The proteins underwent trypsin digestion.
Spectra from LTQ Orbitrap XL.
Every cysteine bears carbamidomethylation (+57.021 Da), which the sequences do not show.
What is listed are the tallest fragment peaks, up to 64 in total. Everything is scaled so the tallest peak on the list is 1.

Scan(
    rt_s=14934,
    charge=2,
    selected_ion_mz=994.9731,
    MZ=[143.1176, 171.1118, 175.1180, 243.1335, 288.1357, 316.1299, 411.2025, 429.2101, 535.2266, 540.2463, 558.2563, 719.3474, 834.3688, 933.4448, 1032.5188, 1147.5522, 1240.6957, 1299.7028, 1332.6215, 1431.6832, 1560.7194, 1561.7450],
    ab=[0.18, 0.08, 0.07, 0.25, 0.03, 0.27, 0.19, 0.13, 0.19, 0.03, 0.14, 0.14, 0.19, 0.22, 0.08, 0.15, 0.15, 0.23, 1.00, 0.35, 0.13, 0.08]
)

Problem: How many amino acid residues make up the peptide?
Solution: Number of residues: 17.

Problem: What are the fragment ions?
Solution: y1 at 175.1180; int(LE) at 243.1335; a2 at 288.1357; b2 at 316.1299; b3-H2O at 411.2025; b3 at 429.2101; y4 at 535.2266; b4-H2O at 540.2463; b4 at 558.2563; y6 at 719.3474; y7 at 834.3688; y8 at 933.4448; y9 at 1032.5188; y10 at 1147.5522; y12 at 1332.6215; y13 at 1431.6832; y14 at 1560.7194

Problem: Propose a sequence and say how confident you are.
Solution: EWLEVGQDVVDAIEACR [confident, 99%]